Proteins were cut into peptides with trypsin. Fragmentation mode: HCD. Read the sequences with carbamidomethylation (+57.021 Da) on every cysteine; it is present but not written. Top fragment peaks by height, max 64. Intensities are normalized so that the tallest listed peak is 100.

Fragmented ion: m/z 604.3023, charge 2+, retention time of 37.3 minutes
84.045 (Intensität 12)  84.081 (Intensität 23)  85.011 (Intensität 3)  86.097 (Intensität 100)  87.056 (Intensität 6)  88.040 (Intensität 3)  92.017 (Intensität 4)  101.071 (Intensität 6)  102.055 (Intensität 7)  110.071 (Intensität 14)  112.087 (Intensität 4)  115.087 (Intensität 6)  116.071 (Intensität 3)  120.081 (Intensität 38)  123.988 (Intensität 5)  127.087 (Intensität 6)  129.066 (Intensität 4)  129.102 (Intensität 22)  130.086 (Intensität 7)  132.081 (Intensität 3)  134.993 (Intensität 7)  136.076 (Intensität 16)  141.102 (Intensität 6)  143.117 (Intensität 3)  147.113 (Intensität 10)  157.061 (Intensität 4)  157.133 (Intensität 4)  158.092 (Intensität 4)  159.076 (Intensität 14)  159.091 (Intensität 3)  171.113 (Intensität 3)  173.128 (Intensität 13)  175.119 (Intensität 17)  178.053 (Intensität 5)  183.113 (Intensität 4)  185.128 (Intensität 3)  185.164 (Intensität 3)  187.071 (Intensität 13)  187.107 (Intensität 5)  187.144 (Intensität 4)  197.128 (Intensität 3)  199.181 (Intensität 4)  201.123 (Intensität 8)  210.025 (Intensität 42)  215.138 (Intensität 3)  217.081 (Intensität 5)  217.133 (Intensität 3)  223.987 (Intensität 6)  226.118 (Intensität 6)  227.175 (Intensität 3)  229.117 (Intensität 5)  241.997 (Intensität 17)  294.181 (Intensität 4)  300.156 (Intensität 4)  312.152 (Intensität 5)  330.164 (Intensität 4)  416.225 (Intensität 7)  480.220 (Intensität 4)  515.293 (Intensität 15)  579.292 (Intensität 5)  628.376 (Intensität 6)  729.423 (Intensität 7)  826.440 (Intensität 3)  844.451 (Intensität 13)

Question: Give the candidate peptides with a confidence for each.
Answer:
1. DAIDTIVASM[Oxidation]R: 95%

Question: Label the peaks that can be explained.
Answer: y1 175.119 | y4 480.220 | y5 579.292 | b2 187.071 | b3 300.156 | y1-NH3 158.092 | y4-CH4SO 416.225 | y5-CH4SO 515.293 | y6-CH4SO 628.376 | y7-CH4SO 729.423 | y8-CH4SO 844.451 | a1 88.040 | a2 159.076 | internal-IDT-H2O 312.152 | internal-IDT 330.164 | L/I immonium 86.097 | R-NH3 immonium 112.087

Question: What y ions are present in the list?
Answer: y1, y4 and y5.

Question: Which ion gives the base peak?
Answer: m/z: 86.097 | Ion: L/I immonium | Description: the immonium ion of leucine or isoleucine

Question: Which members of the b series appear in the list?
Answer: b2 and b3.